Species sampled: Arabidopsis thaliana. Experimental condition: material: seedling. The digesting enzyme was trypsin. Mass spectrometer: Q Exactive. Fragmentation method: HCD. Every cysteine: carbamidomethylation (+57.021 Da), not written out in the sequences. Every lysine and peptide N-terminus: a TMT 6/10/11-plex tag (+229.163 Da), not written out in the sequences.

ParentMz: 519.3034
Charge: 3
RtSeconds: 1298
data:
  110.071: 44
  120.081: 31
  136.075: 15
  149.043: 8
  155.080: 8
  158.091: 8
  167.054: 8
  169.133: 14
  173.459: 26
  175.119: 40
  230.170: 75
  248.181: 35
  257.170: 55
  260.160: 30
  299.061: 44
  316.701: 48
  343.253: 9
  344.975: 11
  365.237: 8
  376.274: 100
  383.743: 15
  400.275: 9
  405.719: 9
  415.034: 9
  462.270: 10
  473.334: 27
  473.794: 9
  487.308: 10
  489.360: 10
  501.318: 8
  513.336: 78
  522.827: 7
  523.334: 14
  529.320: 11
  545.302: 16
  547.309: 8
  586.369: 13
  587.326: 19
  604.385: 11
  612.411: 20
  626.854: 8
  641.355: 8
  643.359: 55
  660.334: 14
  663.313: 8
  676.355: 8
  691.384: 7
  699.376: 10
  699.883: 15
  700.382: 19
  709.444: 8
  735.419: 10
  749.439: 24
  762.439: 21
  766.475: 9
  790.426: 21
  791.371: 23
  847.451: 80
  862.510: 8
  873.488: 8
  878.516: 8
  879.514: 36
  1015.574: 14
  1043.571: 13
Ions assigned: y1 = 376.274, b7 = 847.451, y2 = 513.336, tag ion = 230.170, b5 = 643.359, y2^2 = 257.170, immonium H = 110.071, immonium F = 120.081, y5-NH3 = 749.439, b6 = 790.426, y5^2 = 383.743, a9 = 1015.574, b9 = 1043.571, b3 = 529.320, y5 = 766.475, b2 = 400.275, b1 = 343.253, a3 = 501.318, internal GP = 155.080
Suggested sequence: IGEGGFGPVHK
Confidence: highly likely
Theoretical neutral mass: 1554.8924 Da
Error: -2.6 ppm
Residues whose order the peaks leave open: P8-V9